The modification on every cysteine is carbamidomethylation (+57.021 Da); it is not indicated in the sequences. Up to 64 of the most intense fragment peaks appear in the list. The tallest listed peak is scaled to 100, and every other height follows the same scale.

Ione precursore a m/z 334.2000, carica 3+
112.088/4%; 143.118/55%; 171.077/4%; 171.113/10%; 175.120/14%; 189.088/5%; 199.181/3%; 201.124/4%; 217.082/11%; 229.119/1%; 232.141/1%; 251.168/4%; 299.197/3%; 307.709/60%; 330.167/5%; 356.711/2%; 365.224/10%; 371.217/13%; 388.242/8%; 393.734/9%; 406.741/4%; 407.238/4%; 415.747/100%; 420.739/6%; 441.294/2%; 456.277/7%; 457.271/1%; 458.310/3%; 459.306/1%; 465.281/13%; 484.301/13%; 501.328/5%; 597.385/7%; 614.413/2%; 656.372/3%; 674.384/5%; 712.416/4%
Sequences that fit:
- AVTDLLGRR, strong
Calculated monoisotopic mass: 999.5825 Da
Backbone bonds with an ion: 7 of 8
Protein match: Actin nucleation-promoting factor WASL (WASL, O00401)
Position in protein: 133-141
Protein's organism: Homo sapiens
Order not shown by the fragments: G7-R8
Assignments: R-NH3 immonium (112.088) | a2+ (143.118) | b2+ (171.113) | y1+ (175.120) | TD-CO internal (189.088) | VT internal (201.124) | TD internal (217.082) | DL internal (229.119) | y4++ (251.168) | y5-NH3++ (299.197) | y5++ (307.709) | TDL internal (330.167) | y6-NH3++ (356.711) | y6++ (365.224) | y3-NH3+ (371.217) | y3+ (388.242) | y7-H2O++ (406.741) | y7-NH3++ (407.238) | y7++ (415.747) | y8-H2O++ (456.277) | y8++ (465.281) | y4-NH3+ (484.301) | y4+ (501.328) | y5-NH3+ (597.385) | y5+ (614.413) | y6-NH3+ (712.416)

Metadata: The sample originates from Homo sapiens. Digestion of the proteins employed trypsin. Ion dissociation was performed by HCD.